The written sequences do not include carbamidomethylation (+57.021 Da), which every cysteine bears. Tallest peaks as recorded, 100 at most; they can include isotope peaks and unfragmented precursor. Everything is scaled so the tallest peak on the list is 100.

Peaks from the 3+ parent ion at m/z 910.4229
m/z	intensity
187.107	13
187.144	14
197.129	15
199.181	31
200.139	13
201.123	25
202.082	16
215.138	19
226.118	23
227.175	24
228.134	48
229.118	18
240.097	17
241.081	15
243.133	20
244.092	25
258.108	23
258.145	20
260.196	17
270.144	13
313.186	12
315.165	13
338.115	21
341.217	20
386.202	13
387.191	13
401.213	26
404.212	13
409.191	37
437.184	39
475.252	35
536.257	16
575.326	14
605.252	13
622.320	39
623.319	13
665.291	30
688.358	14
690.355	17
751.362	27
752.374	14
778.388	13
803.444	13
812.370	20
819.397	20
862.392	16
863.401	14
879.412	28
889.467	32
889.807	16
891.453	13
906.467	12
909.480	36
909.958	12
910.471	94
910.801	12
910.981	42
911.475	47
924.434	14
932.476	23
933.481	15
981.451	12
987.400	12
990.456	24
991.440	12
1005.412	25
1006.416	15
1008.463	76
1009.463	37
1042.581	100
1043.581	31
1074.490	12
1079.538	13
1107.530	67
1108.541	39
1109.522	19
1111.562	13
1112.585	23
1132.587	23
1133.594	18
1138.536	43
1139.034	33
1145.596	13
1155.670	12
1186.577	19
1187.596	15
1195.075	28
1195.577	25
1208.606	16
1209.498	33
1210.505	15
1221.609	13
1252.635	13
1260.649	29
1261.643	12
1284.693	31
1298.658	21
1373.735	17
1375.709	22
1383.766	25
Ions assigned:
- 404.21: y3 +QEK
- 475.25: y4 +A
- 622.32: y5 +F
- 751.36: y6 +E
- 879.41: y7 +Q
- 1008.46: y8 +E
- 1107.53: y9 +V
- 227.18: b2 +LL
- 1005.41: b8
- 1209.50: b10 +FG
- 258.15: y2-H2O
- 386.20: y3-H2O
- 387.19: y3-NH3
- 862.39: y7-NH3
- 990.46: y8-H2O
- 991.44: y8-NH3
- 812.37: b7-CH4SO
- 987.40: b8-H2O
- 199.18: a2
- 315.17: int(SNL)
- 623.32: y5 M+1
- 863.40: y7-NH3 M+1
- 1006.42: b8 M+1
- 1009.46: y8 M+1
- 1108.54: y9 M+1
- 1210.51: b10 M+1
Call: LLEEM[Oxidation]DEEFGVSNLVEQEFAQEK
P(correct): 99%
Calculated mass: 2728.2426 Da | Mass error: +1.6 ppm | Intensity explained: 29% | Bond coverage: 10 of 22 | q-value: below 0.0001 | Source protein: Spliceosome-associated factor 1, recruiter of U4/U6.U5 tri-snRNP (sart1, Q6DG11) | Protein positions: 203-225 | Organism: Danio rerio | Neutral mass: 2728.247 Da | Order taken from the database: E3-E8, F9-G10, V11-L14, Q21-K23

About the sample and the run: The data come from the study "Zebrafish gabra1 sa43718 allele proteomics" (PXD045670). Origin (species): Danio rerio. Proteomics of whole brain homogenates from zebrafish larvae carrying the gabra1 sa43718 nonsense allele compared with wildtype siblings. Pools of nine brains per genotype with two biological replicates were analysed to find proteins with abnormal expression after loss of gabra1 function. Digestion was done with trypsin. The instrument used was Q Exactive.